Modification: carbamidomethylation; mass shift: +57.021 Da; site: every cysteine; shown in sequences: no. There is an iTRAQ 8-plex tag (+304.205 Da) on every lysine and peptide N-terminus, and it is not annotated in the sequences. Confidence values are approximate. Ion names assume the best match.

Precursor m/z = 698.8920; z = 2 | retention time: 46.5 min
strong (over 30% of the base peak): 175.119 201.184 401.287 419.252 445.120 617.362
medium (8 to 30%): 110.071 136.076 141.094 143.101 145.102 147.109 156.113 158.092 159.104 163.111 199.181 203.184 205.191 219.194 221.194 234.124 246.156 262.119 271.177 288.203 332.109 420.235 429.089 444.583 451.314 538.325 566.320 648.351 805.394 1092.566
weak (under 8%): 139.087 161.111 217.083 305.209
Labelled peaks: 175.119 (y1), 401.287 (y3), 419.252 (b1), 617.362 (y5), 271.177 (y2-NH3), 566.320 (b2), 158.092 (y1-NH3), 332.109 (int DTD), 538.325 (a2), 288.203 (y2), 305.209 (intact tag)
Proposed peptide: NFVDTDIIR (prob. 99%)
Mods: only the fixed ones
Error: +2.1 ppm
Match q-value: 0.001

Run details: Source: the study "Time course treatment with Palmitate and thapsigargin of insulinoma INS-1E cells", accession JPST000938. Sample species: Rattus rattus. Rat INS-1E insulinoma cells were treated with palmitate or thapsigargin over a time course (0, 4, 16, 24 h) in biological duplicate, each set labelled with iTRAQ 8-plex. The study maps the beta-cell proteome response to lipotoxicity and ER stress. Sample details: material: INS-1E insulinoma cells; strain: INS-1E. Protein digestion was performed with trypsin. Fragmentation was carried out by HCD, with LTQ Orbitrap Velos as the instrument.